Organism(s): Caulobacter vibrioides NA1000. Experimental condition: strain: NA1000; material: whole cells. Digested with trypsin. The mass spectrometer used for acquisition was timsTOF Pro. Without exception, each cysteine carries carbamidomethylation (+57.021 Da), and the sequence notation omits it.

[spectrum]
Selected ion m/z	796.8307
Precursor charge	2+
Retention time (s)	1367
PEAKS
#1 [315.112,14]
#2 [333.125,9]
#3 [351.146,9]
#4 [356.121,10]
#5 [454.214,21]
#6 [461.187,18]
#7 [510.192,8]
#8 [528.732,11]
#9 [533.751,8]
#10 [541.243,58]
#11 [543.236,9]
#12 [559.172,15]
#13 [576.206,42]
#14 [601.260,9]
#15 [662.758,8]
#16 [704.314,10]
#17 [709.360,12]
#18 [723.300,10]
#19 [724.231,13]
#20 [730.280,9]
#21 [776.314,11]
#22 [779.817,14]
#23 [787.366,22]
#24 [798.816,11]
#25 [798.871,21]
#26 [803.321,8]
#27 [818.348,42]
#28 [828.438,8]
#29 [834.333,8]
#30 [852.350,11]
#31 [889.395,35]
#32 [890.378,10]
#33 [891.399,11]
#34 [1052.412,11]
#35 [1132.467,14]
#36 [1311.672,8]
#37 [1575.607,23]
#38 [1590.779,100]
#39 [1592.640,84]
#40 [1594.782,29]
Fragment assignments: 454.214 (y(3) +CFK), 541.243 (y(4) +S), 704.314 (y(5) +Y), 818.348 (y(6) +N), 889.395 (y(7) +A), 1132.467 (y(9) +DQ), 333.125 (b(3) +MSN), 461.187 (b(4) +Q), 576.206 (b(5) +D), 1052.412 (b(9)), 315.112 (b(3)-H2O), 559.172 (b(5)-NH3)
Sequence: MSNQDQANYSCFK
Match confidence: firm, 99%
Modified residues: only the fixed ones
Molecular formula: C65H97N19O24S2
Precursor mass error: +4.6 ppm
Explained intensity: 37%
Cleavages seen: 8 of 12
From protein: Delta 3,5-delta2,4-dienoyl-CoA isomerase (CCNA_00358, A0A0H3C541)
Residues the ladder does not order: M1-N3, C11-K13